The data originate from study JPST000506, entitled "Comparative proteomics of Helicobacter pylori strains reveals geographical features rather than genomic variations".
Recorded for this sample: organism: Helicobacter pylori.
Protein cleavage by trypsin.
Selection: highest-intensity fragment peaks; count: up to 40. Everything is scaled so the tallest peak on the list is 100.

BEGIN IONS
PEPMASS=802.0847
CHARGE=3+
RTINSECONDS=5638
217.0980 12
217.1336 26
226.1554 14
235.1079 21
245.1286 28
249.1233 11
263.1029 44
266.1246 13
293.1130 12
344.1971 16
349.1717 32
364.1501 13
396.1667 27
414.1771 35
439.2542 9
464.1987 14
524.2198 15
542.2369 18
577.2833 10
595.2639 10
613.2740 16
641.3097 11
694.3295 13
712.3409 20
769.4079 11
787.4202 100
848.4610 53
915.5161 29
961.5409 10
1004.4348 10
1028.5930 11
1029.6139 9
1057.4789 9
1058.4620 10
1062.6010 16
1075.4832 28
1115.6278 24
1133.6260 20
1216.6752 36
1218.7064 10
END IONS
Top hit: EFHQAVYEAITSLKPLLDSDK
Estimated confidence: near certain, 99%
Theoretical neutral mass: 2403.2322 Da
Precursor mass error: +0.0 ppm
Cleavages seen: 13 of 20
Protein match: NADP-specific glutamate dehydrogenase (gdhA, P55990)
Protein positions: 19-39
Protein's organism: Helicobacter pylori
Measured neutral mass: 2403.232 Da
Peak assignments:
y7: 787.4202
y11: 1216.6752
b3: 414.1771
y3: 349.1717
y8: 915.5161
b9: 1075.4832
b3-H2O: 396.1667
y10: 1115.6278
b6: 712.3409
b4: 542.2369
b5: 613.2740
b4-H2O: 524.2198
int(KP): 226.1554
y4: 464.1987
b6-H2O: 694.3295
int(YEA): 364.1501
int(HQ): 266.1246
int(YE): 293.1130
y7-H2O: 769.4079
int(PLLDSD): 641.3097
y9: 1028.5930
a2: 249.1233
y5: 577.2833
b9-NH3: 1058.4620
b5-H2O: 595.2639
int(PLLD): 439.2542
b9-H2O: 1057.4789